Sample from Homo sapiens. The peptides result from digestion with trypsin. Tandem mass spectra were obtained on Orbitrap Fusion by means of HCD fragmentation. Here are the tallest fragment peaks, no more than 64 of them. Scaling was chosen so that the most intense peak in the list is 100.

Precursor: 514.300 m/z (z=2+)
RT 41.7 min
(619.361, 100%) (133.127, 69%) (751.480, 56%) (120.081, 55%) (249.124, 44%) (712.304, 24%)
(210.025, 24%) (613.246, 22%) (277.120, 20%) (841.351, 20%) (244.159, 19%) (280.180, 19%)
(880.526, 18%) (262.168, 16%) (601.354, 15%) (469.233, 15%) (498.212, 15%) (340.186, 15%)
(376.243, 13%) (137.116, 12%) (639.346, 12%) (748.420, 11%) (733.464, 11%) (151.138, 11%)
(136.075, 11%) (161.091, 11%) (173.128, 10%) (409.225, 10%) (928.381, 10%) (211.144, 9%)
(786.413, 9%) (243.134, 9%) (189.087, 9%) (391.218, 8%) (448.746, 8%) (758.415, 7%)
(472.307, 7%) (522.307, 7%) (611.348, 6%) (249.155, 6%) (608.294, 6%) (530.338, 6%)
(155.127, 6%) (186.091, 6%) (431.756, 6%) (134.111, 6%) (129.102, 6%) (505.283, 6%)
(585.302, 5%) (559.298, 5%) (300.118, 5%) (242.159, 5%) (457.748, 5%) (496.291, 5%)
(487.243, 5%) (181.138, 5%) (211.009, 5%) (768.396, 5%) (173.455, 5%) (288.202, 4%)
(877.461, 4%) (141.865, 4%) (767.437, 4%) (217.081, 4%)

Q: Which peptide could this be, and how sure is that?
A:
  FEK[Label:2H(4)]PLEEK[Label:2H(4)] | 99%

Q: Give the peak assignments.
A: 619.361 [y5], 133.127 [y1-18], 751.480 [y6], 120.081 [F immonium], 249.124 [a2], 277.120 [b2], 280.180 [y2], 880.526 [y7], 262.168 [y2-18], 469.233 [int(PLEE)], 340.186 [int(PLE)], 376.243 [y6^2+], 748.420 [b6], 733.464 [y6-18], 151.138 [y1], 409.225 [y3], 211.144 [int(PL)], 243.134 [int(LE)], 391.218 [y3-18], 472.307 [int(EK[Label:2H(4)]PL)], 522.307 [y4], 431.756 [y7-18^2+], 134.111 [y1-17], 505.283 [y4-17], 877.461 [b7]

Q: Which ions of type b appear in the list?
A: b2, b6 and b7.